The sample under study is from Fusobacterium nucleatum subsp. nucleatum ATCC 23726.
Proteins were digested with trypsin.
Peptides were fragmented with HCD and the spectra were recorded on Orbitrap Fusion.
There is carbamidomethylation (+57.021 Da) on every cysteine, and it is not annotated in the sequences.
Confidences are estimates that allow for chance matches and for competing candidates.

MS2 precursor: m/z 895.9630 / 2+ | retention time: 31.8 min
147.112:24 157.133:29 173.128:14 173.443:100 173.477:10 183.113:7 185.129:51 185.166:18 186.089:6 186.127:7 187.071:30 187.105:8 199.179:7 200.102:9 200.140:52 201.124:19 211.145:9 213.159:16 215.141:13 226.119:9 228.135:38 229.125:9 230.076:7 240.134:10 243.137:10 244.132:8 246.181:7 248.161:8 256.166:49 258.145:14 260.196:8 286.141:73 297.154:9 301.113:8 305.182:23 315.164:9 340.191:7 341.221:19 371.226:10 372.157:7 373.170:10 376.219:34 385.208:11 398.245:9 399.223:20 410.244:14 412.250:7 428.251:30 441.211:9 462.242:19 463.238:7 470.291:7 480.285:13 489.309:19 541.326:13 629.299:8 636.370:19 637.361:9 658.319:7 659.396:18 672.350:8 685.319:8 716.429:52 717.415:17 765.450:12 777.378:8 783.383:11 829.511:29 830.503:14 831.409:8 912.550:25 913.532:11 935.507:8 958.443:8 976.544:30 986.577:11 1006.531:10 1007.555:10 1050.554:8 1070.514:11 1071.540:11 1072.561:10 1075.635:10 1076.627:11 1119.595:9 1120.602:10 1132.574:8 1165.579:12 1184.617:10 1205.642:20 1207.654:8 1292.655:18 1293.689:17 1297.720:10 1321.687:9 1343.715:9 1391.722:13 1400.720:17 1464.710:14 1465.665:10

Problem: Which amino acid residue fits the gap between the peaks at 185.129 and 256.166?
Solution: The residue mass of alanine (A) is 71.037, which matches the gap of 71.037.

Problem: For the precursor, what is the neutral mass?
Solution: 1789.911 Da, the result of (m/z minus 1.00728) times 2.

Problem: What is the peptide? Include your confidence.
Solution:
1. ALAAGGDCVM[Oxidation]LGGLLAGTK (prob. 99%)

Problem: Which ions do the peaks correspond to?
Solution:
y_8	716.429
b_2	185.129
b_3	256.166
int LGG	228.135
y_4	376.219
y_10	976.544
y_9	829.511
a_2	157.133
y_10-CH4SO	912.550
y_1	147.112
y_3	305.182
int LGGL	341.221
y_5	489.309
y_15-CH4SO	1400.720
y_15	1464.710
y_11	1075.635
int AAG	200.102
int AGGD	301.113
y_2	248.161
int GGD	230.076
int AGG	186.089

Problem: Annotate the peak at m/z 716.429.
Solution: m/z 716.429 is identified as y_8, representing the last 8 residues (GGLLAGTK), charge 1+.